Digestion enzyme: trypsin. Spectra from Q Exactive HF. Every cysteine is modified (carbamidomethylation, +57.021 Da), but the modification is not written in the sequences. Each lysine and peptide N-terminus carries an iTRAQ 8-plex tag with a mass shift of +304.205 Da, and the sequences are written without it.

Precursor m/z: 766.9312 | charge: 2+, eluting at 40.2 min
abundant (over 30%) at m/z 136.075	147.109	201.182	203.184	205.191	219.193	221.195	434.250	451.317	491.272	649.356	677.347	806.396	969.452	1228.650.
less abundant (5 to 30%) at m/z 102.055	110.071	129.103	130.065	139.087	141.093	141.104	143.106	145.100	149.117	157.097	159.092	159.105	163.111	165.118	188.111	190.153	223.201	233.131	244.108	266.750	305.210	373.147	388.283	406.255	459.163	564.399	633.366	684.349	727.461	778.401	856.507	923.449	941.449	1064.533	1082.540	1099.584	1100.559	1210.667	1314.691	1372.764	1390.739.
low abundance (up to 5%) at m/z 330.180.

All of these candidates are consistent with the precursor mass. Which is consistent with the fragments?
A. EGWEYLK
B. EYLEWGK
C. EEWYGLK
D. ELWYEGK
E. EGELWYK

(A)

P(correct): 99%
Assigned peaks:
  451.317 y1
  564.399 y2
  727.461 y3
  856.507 y4
  1099.584 y6
  434.250 b1
  491.272 b2
  677.347 b3
  806.396 b4
  969.452 b5
  1082.540 b6
  1064.533 b6-H2O
  406.255 a1
  649.356 a3
  778.401 a4
  373.147 int GWE
  102.055 E immonium
  136.075 Y immonium
  159.092 W immonium
  305.210 cleaved tag